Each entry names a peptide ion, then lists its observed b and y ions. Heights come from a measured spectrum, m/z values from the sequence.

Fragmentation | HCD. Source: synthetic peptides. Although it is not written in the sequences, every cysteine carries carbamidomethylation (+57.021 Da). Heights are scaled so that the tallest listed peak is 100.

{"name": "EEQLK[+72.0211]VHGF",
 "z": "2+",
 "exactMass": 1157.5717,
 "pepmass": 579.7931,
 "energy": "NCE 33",
 "peak_list": {"360.167": [100, "y3"], "659.351": [74, "y5"], "459.235": [51, "y4"], "772.435": [46, "y6"], "900.494": [13, "y7"], "259.092": [11, "b2"], "387.151": [10, "b3"], "223.108": [7, "y2"], "330.179": [7, "y5++"], "386.721": [5, "y6++"], "166.086": [4, "y1"], "799.420": [3, "b6"], "450.751": [2, "y7++"], "500.235": [2, "b4"], "1029.536": [2, "y8"]}}

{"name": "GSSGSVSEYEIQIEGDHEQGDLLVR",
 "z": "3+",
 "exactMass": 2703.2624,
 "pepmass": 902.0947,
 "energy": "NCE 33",
 "peak_list": {"1367.655": [100, "y12"], "175.119": [94, "y1"], "1238.612": [66, "y11"], "1115.535": [63, "y19++"], "1007.497": [58, "y17++"], "500.355": [47, "y4"], "925.966": [47, "y16++"], "861.444": [46, "y15++"], "1480.739": [45, "y13"], "1066.564": [43, "y9"], "800.462": [42, "y7"], "672.404": [33, "y6"], "1608.798": [32, "y14"], "1181.591": [31, "y10"]}}

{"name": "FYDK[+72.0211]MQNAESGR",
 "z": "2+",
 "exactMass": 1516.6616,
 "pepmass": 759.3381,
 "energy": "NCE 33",
 "peak_list": {"1207.537": [100, "y10"], "892.394": [96, "y8"], "761.354": [76, "y7"], "633.295": [46, "y6"], "175.119": [44, "y1"], "1092.510": [40, "y9"], "319.172": [30, "y3"], "519.252": [22, "y5"], "448.215": [17, "y4"], "311.139": [14, "b2"], "426.166": [13, "b3"], "626.282": [10, "b4"], "232.140": [9, "y2"], "1370.600": [8, "y11"], "443.194": [7, "b6++"], "1070.461": [2, "b8"]}}

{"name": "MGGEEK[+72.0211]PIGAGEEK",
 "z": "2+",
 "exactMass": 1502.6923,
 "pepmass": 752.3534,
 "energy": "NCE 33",
 "peak_list": {"800.415": [100, "y8"], "590.278": [33, "y6"], "1000.531": [17, "y9"], "462.219": [13, "y4"], "1129.573": [9, "y10"], "147.113": [8, "y1"], "375.133": [8, "b4"], "533.257": [7, "y5"], "246.091": [6, "b3"], "703.362": [5, "y7"], "1372.659": [5, "y13"], "276.155": [5, "y2"], "704.292": [5, "b6"], "504.176": [5, "b5"], "189.069": [4, "b2"], "1315.638": [3, "y12"], "400.711": [2, "y8++"], "1258.616": [2, "y11"], "500.769": [2, "y9++"], "801.345": [1, "b7"], "405.198": [1, "y3"]}}

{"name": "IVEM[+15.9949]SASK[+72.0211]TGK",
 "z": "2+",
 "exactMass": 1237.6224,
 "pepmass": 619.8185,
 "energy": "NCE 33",
 "peak_list": {"1026.477": [100, "y9"], "750.399": [100, "y7"], "213.160": [58, "b2"], "897.435": [47, "y8"], "663.367": [41, "y6"], "305.182": [40, "y3"], "204.134": [22, "y2"], "1125.546": [21, "y10"], "342.202": [19, "b3"], "147.113": [15, "y1"]}}

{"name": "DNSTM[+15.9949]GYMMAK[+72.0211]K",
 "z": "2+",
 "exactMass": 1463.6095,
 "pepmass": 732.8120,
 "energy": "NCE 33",
 "peak_list": {"900.432": [100, "y7"], "347.229": [71, "y2"], "230.077": [57, "b2"], "680.347": [48, "y5"], "418.266": [48, "y3"], "1047.467": [48, "y8"], "549.307": [46, "y4"], "147.113": [33, "y1"], "843.410": [24, "y6"], "1148.515": [19, "y9"], "1235.547": [11, "y10"], "317.109": [11, "b3"], "524.237": [6, "y8++"], "574.761": [4, "y9++"]}}